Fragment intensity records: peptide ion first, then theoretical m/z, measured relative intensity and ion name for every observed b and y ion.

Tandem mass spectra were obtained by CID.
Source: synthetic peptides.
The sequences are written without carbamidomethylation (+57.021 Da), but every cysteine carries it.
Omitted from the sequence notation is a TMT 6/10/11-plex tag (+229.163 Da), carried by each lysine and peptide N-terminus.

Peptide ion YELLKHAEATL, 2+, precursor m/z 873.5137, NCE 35
[393.234, 5] [b1]
[522.276, 14] [b2]
[553.355, 11] [b5^2]
[612.879, 1] [y9^2]
[621.884, 40] [b6^2]
[635.360, 12] [b3]
[641.325, 9] [y6]
[657.403, 27] [b7^2]
[721.924, 100] [b8^2]
[748.444, 14] [b4]
[757.443, 74] [b9^2]
[807.966, 35] [b10^2]
[998.583, 13] [y7]
[1105.702, 18] [b5]
[1111.667, 7] [y8]
[1224.751, 9] [y9]
[1242.761, 2] [b6]
[1353.794, 4] [y10]

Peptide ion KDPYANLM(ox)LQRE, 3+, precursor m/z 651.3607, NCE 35
[294.218, 2] [b1^2]
[351.731, 100] [b2^2]
[517.308, 5] [b5^2]
[545.304, 5] [y4]
[574.329, 5] [b6^2]
[587.428, 8] [b1]
[704.389, 2] [b8^2]
[1250.620, 22] [y10]

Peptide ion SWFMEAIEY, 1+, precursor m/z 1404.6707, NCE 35
[503.282, 7] [b2]
[650.350, 20] [b3]
[781.390, 22] [b4]
[910.433, 74] [b5]
[981.470, 100] [b6]
[1094.554, 94] [b7]
[1223.597, 89] [b8]

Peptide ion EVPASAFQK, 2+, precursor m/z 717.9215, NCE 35
[359.213, 44] [b1]
[376.276, 8] [y1]
[458.281, 48] [b2]
[489.285, 2] [y7^2]
[504.334, 7] [y2]
[538.819, 2] [y8^2]
[555.334, 1] [b3]
[626.371, 4] [b4]
[651.403, 9] [y3]
[722.440, 2] [y4]
[784.440, 5] [b6]
[809.472, 7] [y5]
[880.509, 4] [y6]
[931.509, 4] [b7]
[977.562, 100] [y7]
[1059.567, 5] [b8]
[1076.630, 17] [y8]

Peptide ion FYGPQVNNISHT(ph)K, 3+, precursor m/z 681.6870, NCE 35
[376.276, 100] [y1]
[377.239, 29] [b1]
[391.194, 36] [y4^2]
[447.736, 20] [y5^2]
[504.757, 32] [y6^2]
[540.302, 29] [b2]
[557.290, 20] [y2]
[561.779, 23] [y7^2]
[597.323, 61] [b3]
[611.313, 12] [y8^2]
[694.376, 11] [b4]
[723.869, 4] [y10^2]
[743.886, 11] [b11^2]
[752.380, 9] [y11^2]
[781.381, 43] [y4]
[822.435, 46] [b5]
[833.911, 43] [y12^2]
[834.393, 36] [b12^2]
[894.465, 21] [y5]
[921.503, 36] [b6]
[1008.508, 5] [y6]
[1035.546, 18] [b7]
[1122.551, 5] [y7]
[1149.589, 20] [b8]
[1262.673, 27] [b9]
[1349.705, 9] [b10]

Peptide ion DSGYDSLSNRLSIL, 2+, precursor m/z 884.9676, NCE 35
[345.197, 14] [b1]
[432.229, 4] [b2]
[489.251, 5] [b3]
[601.403, 1] [y5]
[652.314, 9] [b4]
[662.820, 19] [b10^2]
[669.357, 3] [y12^2]
[715.446, 3] [y6]
[719.362, 8] [b11^2]
[762.878, 33] [b12^2]
[767.341, 100] [b5]
[802.478, 7] [y7]
[819.420, 38] [b13^2]
[854.373, 11] [b6]
[915.562, 3] [y8]
[967.457, 9] [b7]
[1002.594, 89] [y9]
[1054.489, 5] [b8]
[1117.621, 6] [y10]
[1168.532, 4] [b9]
[1280.684, 2] [y11]
[1337.706, 3] [y12]
[1424.738, 15] [y13]

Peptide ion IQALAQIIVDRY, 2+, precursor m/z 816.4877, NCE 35
[338.182, 53] [y2]
[343.254, 38] [b1]
[453.209, 6] [y3]
[453.756, 2] [y7^2]
[471.313, 41] [b2]
[542.350, 46] [b3]
[545.816, 1] [y9^2]
[552.278, 11] [y4]
[645.364, 3] [y11^2]
[655.434, 55] [b4]
[665.362, 20] [y5]
[725.951, 44] [b11^2]
[726.471, 100] [b5]
[778.446, 16] [y6]
[854.530, 60] [b6]
[906.504, 17] [y7]
[967.614, 49] [b7]
[977.541, 47] [y8]
[1080.698, 39] [b8]
[1090.625, 31] [y9]
[1161.663, 39] [y10]
[1179.766, 14] [b9]
[1289.721, 66] [y11]
[1294.793, 54] [b10]

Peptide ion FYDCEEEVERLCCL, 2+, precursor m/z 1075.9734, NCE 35
[377.239, 12] [b1]
[452.163, 3] [y3]
[540.302, 11] [b2]
[655.329, 100] [b3]
[721.348, 23] [y5]
[793.853, 16] [b10^2]
[815.360, 7] [b4]
[850.391, 17] [y6]
[930.411, 18] [b12^2]
[944.402, 22] [b5]
[949.459, 20] [y7]
[1010.426, 17] [b13^2]
[1078.502, 3] [y8]
[1202.487, 25] [b7]
[1207.545, 16] [y9]
[1301.556, 16] [b8]
[1336.587, 6] [y10]
[1430.598, 20] [b9]
[1496.618, 100] [y11]
[1586.699, 3] [b10]
[1611.645, 16] [y12]
[1699.783, 3] [b11]
[1774.708, 22] [y13]
[1859.814, 1] [b12]

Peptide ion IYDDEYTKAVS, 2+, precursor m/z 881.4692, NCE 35
[343.254, 16] [b1]
[506.318, 12] [b2]
[621.345, 48] [b3]
[633.413, 5] [y4]
[734.461, 5] [y5]
[736.371, 41] [b4]
[743.895, 41] [b8^2]
[779.414, 100] [b9^2]
[865.414, 9] [b5]
[897.524, 7] [y6]
[1026.567, 19] [y7]
[1028.477, 14] [b6]
[1141.594, 19] [y8]
[1256.621, 3] [y9]
[1419.684, 3] [y10]

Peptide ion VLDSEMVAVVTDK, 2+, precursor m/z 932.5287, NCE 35
[329.239, 15] [b1]
[376.276, 73] [y1]
[442.323, 16] [b2]
[491.303, 10] [y2]
[557.350, 100] [b3]
[592.350, 37] [y3]
[644.382, 12] [b4]
[691.419, 56] [y4]
[768.413, 2] [y12^2]
[773.424, 46] [b5]
[790.487, 34] [y5]
[861.524, 70] [y6]
[904.465, 61] [b6]
[960.593, 31] [y7]
[1003.533, 72] [b7]
[1074.570, 68] [b8]
[1091.633, 30] [y8]
[1173.639, 65] [b9]
[1220.676, 8] [y9]
[1272.707, 32] [b10]
[1307.708, 99] [y10]
[1373.755, 6] [b11]
[1422.735, 20] [y11]
[1488.782, 50] [b12]
[1535.819, 26] [y12]

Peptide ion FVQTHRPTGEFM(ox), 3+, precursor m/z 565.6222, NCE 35
[166.053, 3] [y1]
[313.122, 8] [y2]
[421.740, 1] [b5^2]
[476.307, 1] [b2]
[495.727, 3] [y8^2]
[499.790, 13] [b6^2]
[546.251, 2] [y9^2]
[548.317, 1] [b7^2]
[598.841, 3] [b8^2]
[604.366, 2] [b3]
[627.351, 4] [b9^2]
[691.873, 79] [b10^2]
[697.286, 6] [y6]
[705.413, 2] [b4]
[765.407, 100] [b11^2]
[853.387, 3] [y7]

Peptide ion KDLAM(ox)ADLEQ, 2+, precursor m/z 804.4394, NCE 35
[517.309, 6] [b5^2]
[552.828, 6] [b6^2]
[587.428, 6] [b1]
[610.341, 100] [b7^2]
[666.883, 38] [b8^2]
[702.455, 38] [b2]
[722.303, 9] [y6]
[731.405, 91] [b9^2]
[815.539, 3] [b3]
[886.576, 9] [b4]
[906.424, 3] [y8]
[1033.612, 3] [b5]
[1219.676, 3] [b7]
[1332.760, 3] [b8]